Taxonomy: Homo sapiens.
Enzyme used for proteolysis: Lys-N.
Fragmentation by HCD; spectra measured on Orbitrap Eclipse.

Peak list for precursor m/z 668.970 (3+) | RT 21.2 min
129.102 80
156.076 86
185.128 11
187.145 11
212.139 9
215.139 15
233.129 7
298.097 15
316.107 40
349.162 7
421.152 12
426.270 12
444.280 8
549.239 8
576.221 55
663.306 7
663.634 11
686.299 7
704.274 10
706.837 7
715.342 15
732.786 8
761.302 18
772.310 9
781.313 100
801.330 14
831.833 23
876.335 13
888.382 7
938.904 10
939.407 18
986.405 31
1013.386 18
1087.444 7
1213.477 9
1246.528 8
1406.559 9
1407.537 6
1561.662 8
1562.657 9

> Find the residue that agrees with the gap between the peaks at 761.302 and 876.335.
The distance between the peaks is 115.033, which fits the residue mass of aspartate (D), 115.027.

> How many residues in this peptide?
Peptide length = 18 residues.

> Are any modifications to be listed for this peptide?
Yes, the peptide carries carbamidomethylation on C17.

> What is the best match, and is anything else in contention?
KTLTPGGHAEHDGQPYC(+57.02)H 0.99

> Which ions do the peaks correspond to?
y14++ at 781.313; y1+ at 156.076; y4+ at 576.221; y2+ at 316.107; y15++ at 831.833; y8+ at 1013.386; y6+ at 761.302; y17++ isotope at 939.407; b14++ at 715.342; y2-H2O+ at 298.097; int(TL) at 215.139; y7+ at 876.335; b4-H2O+ at 426.270; int(PYC(+57.02)) at 421.152; int(TL-CO) at 187.145; y17++ at 938.904; y5+ at 704.274; y14-H2O++ at 772.310; y10+ at 1213.477; b2-H2O+ at 212.139; y13++ at 732.786; int(PGGHAE) at 549.239; b4+ at 444.280; b14-NH3++ at 706.837; y16++ at 888.382; int(PGGH) at 349.162; y12+ at 1407.537

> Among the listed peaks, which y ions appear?
y1, y2, y4, y5, y6, y7, y8, y10, y12, y13, y14, y15, y16 and y17.

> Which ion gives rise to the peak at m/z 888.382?
The peak at m/z 888.382 is y16++: the last 16 residues (LTPGGHAEHDGQPYCH), charge 2+.

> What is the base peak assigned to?
That peak, m/z 781.313, is y14++: the last 14 residues (PGGHAEHDGQPYCH), charge 2+.